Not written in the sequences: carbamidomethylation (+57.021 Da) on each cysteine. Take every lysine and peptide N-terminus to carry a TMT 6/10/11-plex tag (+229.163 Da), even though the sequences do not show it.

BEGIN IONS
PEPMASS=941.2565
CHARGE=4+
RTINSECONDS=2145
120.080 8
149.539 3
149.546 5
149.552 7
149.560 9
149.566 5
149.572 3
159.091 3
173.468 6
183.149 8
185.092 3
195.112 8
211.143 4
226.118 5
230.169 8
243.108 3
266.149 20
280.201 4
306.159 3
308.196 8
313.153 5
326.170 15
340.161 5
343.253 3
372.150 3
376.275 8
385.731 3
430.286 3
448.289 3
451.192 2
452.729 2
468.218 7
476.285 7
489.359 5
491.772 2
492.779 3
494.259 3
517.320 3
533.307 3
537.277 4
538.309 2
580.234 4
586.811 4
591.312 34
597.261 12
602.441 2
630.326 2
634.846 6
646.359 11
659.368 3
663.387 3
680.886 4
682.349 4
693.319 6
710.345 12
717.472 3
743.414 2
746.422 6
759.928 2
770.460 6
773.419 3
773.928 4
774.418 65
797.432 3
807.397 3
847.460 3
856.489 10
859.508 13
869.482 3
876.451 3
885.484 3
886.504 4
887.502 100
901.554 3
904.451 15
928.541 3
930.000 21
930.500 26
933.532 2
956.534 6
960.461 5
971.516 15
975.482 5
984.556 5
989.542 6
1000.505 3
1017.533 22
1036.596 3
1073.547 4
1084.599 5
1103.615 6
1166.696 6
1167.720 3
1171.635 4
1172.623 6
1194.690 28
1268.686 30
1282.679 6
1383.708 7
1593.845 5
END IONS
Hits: {"ISSEQLPPLPQNQELPPAPIDPSIDKWFF": 0.99}
Modifications: only the fixed ones | Elemental formula: C171[13C]8H271N37[15N]2O49 | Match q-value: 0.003 | Peptide ends: one end was not made by the enzyme | Order taken from the database: P8-L9, P10-L15, P16-A18, P19-I20, K26-W27
Matched peaks:
120.080: imm. F
159.091: imm. W
183.149: internal-LP-28
185.092: internal-PS
195.112: internal-PP
211.143: internal-LP
226.118: internal-PQ
230.169: whole tag
243.108: internal-QN
266.149: internal-PPA
308.196: internal-LPP
313.153: y2
326.170: internal-PID
340.161: internal-PQN
343.253: b1
372.150: internal-NQE
430.286: b2
468.218: internal-PQNQ
476.285: internal-PPAPI
494.259: internal-PAPID
517.320: b3
533.307: internal-PPLPQ
591.312: internal-PPAPID
597.261: internal-PQNQE
634.846: y8^2
646.359: b4
659.368: internal-DKW
710.345: internal-PQNQEL
746.422: a5
770.460: internal-PSIDK
774.418: b5
797.432: y11^2
856.489: y4
859.508: a6
869.482: b6-18
887.502: b6
930.000: y14^2
930.500: y14^2 13C
956.534: internal-PSIDKW
971.516: y5
984.556: b7
1084.599: y6
1166.696: a9
1171.635: y7
1194.690: b9
1268.686: y8
1383.708: y9
1593.845: y11

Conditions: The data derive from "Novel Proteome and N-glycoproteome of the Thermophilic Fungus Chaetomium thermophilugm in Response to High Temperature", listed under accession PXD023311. Species of origin: Thermochaetoides thermophila. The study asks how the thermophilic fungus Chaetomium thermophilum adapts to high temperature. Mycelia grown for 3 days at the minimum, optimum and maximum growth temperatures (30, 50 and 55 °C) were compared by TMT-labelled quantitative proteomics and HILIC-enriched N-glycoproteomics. Sample conditions: strain: CGMCC 3.17990; material: mycelium; medium: CCM medium; time: 3 days growth; temperature: 30, 50 and 55 °C mixed in one TMT set; fraction: 8. The peptides come from proteins digested with trypsin. Spectra were recorded on Q Exactive Plus using HCD fragmentation.